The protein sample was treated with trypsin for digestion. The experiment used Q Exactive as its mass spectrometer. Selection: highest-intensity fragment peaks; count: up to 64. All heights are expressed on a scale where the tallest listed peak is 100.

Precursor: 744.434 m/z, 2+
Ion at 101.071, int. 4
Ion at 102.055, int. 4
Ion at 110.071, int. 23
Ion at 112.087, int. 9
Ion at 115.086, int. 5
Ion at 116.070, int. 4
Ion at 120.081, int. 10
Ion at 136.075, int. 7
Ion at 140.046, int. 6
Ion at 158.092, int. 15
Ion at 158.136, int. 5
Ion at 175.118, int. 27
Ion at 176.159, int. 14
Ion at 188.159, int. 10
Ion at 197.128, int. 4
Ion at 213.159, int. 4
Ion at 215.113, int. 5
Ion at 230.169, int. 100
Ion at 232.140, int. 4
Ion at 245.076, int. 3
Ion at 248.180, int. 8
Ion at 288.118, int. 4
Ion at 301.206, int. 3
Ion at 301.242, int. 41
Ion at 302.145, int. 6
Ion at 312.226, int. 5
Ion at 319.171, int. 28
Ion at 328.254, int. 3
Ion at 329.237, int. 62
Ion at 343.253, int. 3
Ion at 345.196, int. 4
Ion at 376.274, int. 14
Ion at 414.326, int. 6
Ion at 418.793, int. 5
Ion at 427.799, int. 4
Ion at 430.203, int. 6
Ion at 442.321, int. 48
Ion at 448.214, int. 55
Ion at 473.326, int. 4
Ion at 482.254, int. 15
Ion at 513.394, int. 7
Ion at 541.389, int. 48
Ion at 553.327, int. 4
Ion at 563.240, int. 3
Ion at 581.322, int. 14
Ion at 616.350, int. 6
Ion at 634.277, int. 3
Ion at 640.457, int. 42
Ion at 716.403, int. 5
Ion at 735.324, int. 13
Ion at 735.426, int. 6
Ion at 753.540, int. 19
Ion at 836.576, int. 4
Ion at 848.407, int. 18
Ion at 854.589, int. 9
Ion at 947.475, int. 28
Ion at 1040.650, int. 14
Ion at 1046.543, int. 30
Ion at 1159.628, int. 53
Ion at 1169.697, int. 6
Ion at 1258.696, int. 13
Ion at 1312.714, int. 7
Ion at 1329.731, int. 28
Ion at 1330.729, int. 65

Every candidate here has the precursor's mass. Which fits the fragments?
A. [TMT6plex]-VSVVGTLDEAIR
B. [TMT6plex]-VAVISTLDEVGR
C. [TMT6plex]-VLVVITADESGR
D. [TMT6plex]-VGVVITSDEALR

C, sequence [TMT6plex]-VLVVITADESGR. Matched ions (b and y): 4 for A, 4 for B, 19 for C and 3 for D.

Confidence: 0.99
Fragment annotation: y1 (175.118) | y2 (232.140) | y3 (319.171) | y4 (448.214) | y5 (563.240) | y6 (634.277) | y7 (735.324) | y8 (848.407) | y9 (947.475) | y10 (1046.543) | y11 (1159.628) | b1 (329.237) | b2 (442.321) | b3 (541.389) | b4 (640.457) | b5 (753.540) | b6 (854.589) | b8 (1040.650) | b9 (1169.697) | y1-NH3 (158.092) | y2-NH3 (215.113) | y3-NH3 (302.145) | y4-H2O (430.203) | b6-H2O (836.576) | a1 (301.242) | a2 (414.326) | a3 (513.394) | parent-H2O 2+ (735.426) | int LV (213.159) | int DE (245.076) | int TAD (288.118) | int LVV (312.226) | imm E (102.055) | imm R-NH3 (112.087) | whole tag (230.169)